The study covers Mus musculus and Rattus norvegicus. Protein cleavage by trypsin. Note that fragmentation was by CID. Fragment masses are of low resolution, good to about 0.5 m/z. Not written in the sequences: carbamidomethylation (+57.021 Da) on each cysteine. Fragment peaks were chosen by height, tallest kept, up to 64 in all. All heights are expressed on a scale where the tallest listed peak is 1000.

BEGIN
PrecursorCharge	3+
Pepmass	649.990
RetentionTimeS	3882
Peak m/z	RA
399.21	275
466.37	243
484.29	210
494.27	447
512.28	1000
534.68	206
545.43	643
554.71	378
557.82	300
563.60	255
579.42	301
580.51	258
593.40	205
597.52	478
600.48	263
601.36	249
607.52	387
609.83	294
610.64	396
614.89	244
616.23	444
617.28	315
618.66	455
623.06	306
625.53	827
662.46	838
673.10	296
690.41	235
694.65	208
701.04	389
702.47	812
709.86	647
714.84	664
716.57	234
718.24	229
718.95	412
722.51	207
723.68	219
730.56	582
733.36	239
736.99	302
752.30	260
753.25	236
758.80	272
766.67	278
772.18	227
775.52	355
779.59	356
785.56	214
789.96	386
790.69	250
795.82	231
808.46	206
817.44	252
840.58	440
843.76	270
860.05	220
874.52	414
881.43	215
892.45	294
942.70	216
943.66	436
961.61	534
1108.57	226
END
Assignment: no peptide assigned
Measured neutral mass: 1946.948 Da